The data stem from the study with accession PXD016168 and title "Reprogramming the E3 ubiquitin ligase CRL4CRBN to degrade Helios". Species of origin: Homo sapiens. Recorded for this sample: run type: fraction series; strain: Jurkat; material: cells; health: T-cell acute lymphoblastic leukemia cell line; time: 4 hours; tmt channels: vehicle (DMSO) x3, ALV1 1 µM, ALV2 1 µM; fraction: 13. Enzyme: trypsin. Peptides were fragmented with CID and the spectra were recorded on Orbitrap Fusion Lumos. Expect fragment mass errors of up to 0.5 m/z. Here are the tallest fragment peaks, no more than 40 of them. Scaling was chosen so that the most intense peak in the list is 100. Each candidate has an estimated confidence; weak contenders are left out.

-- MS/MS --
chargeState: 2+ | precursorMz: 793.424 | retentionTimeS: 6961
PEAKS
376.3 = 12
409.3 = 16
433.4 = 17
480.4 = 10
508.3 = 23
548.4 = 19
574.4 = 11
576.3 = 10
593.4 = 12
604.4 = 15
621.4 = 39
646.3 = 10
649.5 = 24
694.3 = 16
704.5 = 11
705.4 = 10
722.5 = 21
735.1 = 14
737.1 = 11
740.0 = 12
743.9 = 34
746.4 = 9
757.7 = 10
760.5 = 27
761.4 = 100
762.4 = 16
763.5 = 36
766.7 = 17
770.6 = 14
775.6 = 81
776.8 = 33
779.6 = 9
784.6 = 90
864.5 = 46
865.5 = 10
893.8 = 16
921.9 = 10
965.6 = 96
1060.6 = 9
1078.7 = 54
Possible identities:
1. FFNVLTTNTDGK(tmt) (confidence 99%)
Modifications: a TMT 6/10/11-plex tag on K12 | Formula: C69[13C]4H113N16[15N]O22 | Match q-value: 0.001 | Source protein: Gamma-glutamyl hydrolase (GGH, Q92820) | Organism: Homo sapiens | Measured neutral mass: 1584.833 Da | Order not shown by the fragments: none
Ion assignments:
- y1, 376.3
- b3, 409.3
- y2, 433.4
- a4, 480.4
- b4, 508.3
- y3, 548.4
- a5, 593.4
- b5-NH3, 604.4
- b5, 621.4
- y10^2, 646.3
- y4, 649.5
- b6-H2O, 704.5
- b6, 722.5
- y5, 763.5
- parent-H2O^2, 784.6
- y6, 864.5
- y6 M+1, 865.5
- y7, 965.6
- y8, 1078.7